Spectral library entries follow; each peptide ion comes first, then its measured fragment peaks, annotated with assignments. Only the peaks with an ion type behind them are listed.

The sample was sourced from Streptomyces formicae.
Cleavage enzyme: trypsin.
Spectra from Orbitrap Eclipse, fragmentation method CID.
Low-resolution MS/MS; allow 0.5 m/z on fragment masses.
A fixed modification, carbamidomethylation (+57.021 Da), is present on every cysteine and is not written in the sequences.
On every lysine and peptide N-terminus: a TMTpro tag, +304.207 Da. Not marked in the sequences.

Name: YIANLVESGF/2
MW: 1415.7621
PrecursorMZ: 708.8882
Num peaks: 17
310.16 21 y3
421.15 10 y4-H2O
439.17 35 y4
468.36 8 b1
538.28 18 y5
652.40 15 b3
699.97 54 precursor-H2O^2
765.36 6 y7
766.45 14 b4
836.48 6 y8
879.56 35 b5
880.50 4 b5 isotope
949.58 6 y9
978.62 100 b6
979.60 14 b6 isotope
1107.60 61 b7
1108.57 10 b7 isotope
Certainty: 99%

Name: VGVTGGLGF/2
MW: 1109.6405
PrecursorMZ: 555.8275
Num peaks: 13
223.08 12 y2
336.18 5 y3
393.24 3 y4
404.23 6 b1
450.28 11 y5
546.86 100 precursor-H2O^2
560.38 12 b3
661.47 13 b4
718.46 5 b5
775.51 33 b6
776.33 2 b6 isotope
888.54 35 b7
945.60 8 b8
Certainty: 99%

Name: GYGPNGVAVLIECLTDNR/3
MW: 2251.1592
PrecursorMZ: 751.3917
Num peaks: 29
289.17 15 y2
387.17 5 y3-NH3
404.18 33 y3
505.27 36 y4
510.80 41 y8^2 or b8^2
560.31 74 b9^2
567.29 5 y9^2
616.87 94 y10^2 or b10^2
652.27 7 y11^2
673.52 100 b11^2
730.40 8 y13^2
737.89 18 b12^2
761.36 8 y6-NH3
778.37 32 y6
817.90 18 b13^2
874.37 12 b14^2
889.41 7 y7-H2O
907.47 41 y7
908.41 11 y7 isotope
925.00 44 b15^2
949.53 9 b7
1020.45 44 y8
1021.58 8 y8 isotope
1119.61 28 b9
1133.52 16 y9
1134.57 8 y9 isotope
1232.67 21 y10 or b10
1345.74 10 b11
1346.74 7 b11 isotope
Certainty: 99%